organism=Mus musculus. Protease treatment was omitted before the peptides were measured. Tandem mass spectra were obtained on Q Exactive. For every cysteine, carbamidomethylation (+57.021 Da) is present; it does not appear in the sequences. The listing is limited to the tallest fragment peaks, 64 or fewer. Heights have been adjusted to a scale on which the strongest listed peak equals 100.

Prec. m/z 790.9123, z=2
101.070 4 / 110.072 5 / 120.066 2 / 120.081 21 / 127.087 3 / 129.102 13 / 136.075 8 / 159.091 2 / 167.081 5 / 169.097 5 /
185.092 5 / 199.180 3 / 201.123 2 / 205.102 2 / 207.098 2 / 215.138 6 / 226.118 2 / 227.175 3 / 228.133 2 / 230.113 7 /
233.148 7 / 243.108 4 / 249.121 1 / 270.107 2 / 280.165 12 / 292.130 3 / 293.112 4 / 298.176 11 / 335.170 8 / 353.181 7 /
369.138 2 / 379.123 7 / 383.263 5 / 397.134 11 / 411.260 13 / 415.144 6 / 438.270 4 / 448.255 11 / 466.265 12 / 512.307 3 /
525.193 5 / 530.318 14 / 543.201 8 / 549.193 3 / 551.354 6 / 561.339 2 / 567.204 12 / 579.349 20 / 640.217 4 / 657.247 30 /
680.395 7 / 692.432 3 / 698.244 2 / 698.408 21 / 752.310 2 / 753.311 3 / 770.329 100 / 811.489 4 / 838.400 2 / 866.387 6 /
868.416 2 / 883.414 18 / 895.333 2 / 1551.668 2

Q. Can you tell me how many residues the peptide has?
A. Residue count: 15.

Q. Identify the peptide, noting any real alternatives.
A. [Gln->pyro-Glu]-QDSTQNLIPAPSLLT (99%)

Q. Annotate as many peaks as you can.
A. 101.070 = Imm-Q; 120.066 = y_1+; 167.081 = internal PS-H2O; 169.097 = internal PA; 185.092 = internal PS; 199.180 = internal LI-CO; 201.123 = internal SL; 215.138 = y_2-H2O+; 227.175 = internal LI; 228.133 = internal NL; 230.113 = internal TQ; 233.148 = y_2+; 243.108 = internal QN; 280.165 = internal PSL-H2O; 298.176 = internal PSL; 353.181 = internal PAPS; 397.134 = b_4-H2O+; 411.260 = internal PSLL; 415.144 = b_4+; 438.270 = internal NLIP; 466.265 = internal PAPSL; 512.307 = y_5-H2O+; 525.193 = b_5-H2O+; 530.318 = y_5+; 543.201 = b_5+; 579.349 = internal PAPSLL; 640.217 = b_6-NH3+; 657.247 = b_6+; 680.395 = y_7-H2O+; 698.408 = y_7+; 752.310 = b_7-H2O+; 753.311 = b_7-NH3+; 770.329 = b_7+; 811.489 = y_8+; 866.387 = b_8-NH3+; 883.414 = b_8+

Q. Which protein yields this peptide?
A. Neutrophil gelatinase-associated lipocalin (Lcn2, P11672), residues 21 to 35 (other genes whose proteins hold it: 1).

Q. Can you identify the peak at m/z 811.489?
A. The identity of the m/z 811.489 peak is y_8+: the last 8 residues (IPAPSLLT), charge 1+.

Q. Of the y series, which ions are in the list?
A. y1, y2, y5, y7 and y8.